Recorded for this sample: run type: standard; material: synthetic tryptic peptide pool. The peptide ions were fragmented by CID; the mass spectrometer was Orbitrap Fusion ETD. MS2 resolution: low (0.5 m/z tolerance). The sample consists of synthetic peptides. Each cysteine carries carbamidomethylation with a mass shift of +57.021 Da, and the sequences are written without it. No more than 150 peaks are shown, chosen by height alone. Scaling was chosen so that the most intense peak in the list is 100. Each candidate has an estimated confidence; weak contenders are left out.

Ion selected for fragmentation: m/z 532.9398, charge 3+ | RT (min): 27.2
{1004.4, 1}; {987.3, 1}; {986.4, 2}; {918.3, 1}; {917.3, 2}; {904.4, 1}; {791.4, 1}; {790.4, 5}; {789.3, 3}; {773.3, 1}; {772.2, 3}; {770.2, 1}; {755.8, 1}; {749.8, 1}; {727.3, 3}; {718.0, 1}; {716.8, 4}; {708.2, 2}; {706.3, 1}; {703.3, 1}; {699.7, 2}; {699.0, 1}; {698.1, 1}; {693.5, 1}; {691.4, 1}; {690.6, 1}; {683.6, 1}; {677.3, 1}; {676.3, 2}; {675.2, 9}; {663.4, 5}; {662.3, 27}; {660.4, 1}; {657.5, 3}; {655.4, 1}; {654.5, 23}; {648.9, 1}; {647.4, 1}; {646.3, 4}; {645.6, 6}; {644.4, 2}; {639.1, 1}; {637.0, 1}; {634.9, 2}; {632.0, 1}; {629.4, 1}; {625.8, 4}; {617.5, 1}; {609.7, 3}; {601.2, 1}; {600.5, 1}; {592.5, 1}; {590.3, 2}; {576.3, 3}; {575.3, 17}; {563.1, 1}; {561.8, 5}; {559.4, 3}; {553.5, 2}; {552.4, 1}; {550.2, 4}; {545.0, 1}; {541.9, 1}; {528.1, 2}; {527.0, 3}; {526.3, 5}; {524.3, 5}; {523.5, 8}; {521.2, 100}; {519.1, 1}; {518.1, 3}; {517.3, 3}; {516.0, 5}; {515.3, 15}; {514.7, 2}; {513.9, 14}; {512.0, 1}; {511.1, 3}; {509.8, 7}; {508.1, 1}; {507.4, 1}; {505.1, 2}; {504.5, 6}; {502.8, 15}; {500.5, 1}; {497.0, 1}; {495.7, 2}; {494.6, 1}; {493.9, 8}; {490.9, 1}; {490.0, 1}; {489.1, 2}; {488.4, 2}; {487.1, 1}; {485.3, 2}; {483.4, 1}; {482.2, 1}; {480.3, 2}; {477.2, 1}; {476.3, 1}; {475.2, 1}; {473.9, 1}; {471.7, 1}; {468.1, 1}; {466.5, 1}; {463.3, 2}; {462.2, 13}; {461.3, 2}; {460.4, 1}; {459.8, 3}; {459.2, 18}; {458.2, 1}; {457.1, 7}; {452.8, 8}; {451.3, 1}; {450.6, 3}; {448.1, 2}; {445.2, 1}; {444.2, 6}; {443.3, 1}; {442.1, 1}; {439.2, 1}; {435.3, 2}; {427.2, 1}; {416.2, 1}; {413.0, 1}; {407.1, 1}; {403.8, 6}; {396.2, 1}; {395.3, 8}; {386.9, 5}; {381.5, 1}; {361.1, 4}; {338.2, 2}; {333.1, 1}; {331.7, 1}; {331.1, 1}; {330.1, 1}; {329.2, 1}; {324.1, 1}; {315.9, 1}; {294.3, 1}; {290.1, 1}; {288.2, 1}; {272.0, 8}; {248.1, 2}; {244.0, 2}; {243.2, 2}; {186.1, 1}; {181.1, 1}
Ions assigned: y2 248.1; y3 361.1; y4 462.2; y5 575.3; y6 662.3; y7 790.4; y8(2+) 452.8; y9(2+) 526.3; y10(2+) 561.8; y11(2+) 625.8; y12(2+) 654.5; b2-18 272.0; b4-18 457.1; b7-18 789.3; b8-18(2+) 459.2; b9-18(2+) 502.8; b6-18 or b12(2+) 675.2; b4-18 M+1 458.2; y4 M+1 463.3; y5 M+1 576.3; y6 M+1 663.4; y7 M+1 791.4
Suggested sequence: ECGKAFNQSLTLTK - 0.99
Theoretical neutral mass: 1595.7977 Da
Precursor error: -0.1 ppm
Matched intensity: 33%
Backbone bonds with an ion: 11 of 13
Termini: one end was not made by the enzyme
Residues the ladder does not order: E1-C2, T13-K14